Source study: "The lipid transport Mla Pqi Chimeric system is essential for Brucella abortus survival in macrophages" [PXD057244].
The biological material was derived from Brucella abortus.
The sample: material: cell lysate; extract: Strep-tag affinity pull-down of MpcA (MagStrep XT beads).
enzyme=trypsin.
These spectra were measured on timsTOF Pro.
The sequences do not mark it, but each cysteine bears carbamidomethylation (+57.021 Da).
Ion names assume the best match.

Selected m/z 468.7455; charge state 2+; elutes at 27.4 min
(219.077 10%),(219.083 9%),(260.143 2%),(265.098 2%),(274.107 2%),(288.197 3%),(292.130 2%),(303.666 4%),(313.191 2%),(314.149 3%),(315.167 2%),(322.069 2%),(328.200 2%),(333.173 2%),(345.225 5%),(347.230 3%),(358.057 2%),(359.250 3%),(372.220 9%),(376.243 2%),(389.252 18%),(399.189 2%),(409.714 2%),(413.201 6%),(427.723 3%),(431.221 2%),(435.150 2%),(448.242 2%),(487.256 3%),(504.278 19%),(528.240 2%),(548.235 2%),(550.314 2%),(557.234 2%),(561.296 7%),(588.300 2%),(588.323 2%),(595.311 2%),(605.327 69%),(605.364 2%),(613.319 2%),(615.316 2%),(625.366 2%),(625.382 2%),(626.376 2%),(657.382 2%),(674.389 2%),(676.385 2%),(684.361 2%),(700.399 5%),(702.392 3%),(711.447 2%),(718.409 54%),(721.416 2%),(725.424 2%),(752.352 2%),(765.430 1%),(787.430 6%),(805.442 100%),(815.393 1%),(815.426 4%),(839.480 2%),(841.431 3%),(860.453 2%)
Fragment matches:
805.442: y7
605.327: y5
718.409: y6
504.278: y4
389.252: y3
219.077: b2
372.220: y3-NH3
787.430: y7-H2O
700.399: y6-H2O
314.149: b3-H2O
487.256: y4-NH3
548.235: b5
588.300: y5-NH3
Peptide call: MSLTDTIR 0.99
PTMs: none
Precursor mass error: +2.0 ppm
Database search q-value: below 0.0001
Protein: Phosphatidylserine decarboxylase proenzyme (psd, Q57ES4)
Position in protein: 1-8
Measured neutral mass: 935.476 Da
Order not fixed by the main ion series: T6-R8